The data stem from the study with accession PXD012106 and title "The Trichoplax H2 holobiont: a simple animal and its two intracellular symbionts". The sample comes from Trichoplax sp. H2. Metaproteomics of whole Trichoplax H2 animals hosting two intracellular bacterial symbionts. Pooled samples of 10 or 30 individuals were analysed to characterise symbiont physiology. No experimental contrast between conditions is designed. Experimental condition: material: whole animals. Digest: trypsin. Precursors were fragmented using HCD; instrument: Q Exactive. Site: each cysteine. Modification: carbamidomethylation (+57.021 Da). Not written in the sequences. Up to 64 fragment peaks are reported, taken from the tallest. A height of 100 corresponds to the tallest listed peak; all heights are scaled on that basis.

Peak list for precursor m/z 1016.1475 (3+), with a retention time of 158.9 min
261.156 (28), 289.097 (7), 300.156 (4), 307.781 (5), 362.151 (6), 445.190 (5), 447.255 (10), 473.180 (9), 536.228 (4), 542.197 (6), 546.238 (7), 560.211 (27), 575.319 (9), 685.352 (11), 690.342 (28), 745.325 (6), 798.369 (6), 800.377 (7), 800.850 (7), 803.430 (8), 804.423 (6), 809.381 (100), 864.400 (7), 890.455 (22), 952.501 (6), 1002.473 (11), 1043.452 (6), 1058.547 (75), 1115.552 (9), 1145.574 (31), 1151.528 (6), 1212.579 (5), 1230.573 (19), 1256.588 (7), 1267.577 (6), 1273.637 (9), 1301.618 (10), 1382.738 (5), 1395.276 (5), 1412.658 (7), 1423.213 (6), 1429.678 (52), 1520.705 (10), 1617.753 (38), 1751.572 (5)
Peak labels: y2 261.156 | CQ internal 289.097 | IDA internal 300.156 | y4 447.255 | QPSC internal 473.180 | b5 546.238 | PSCQS internal 560.211 | y5 575.319 | y6 690.342 | b7 745.325 | b15-H2O++ 798.369 | y15-H2O++ 800.377 | y7 803.430 | y15++ 809.381 | y16-H2O++ 864.400 | y8 890.455 | b9 1002.473 | y10 1058.547 | b10 1115.552 | y11 1145.574 | b11-H2O 1212.579 | b11 1230.573 | y12 1273.637 | b12 1301.618 | b13-NH3 1412.658 | b13 1429.678 | y14 1520.705 | y15 1617.753
Interpretation: ISTDEAQKEIDAQPSCQSPASIDQSVNK
Chance of being right: 99%
PTMs: only the fixed ones
Molecular formula: C124H204N36O51S
Precursor error: +0.3 ppm
Intensity explained: 84%
Bonds covered: 17 of 27
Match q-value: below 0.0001
Protein: Inorganic pyrophosphatase (TRIADDRAFT_63891, B3RW07)
Position in protein: 288-315
Neutral mass: 3045.421 Da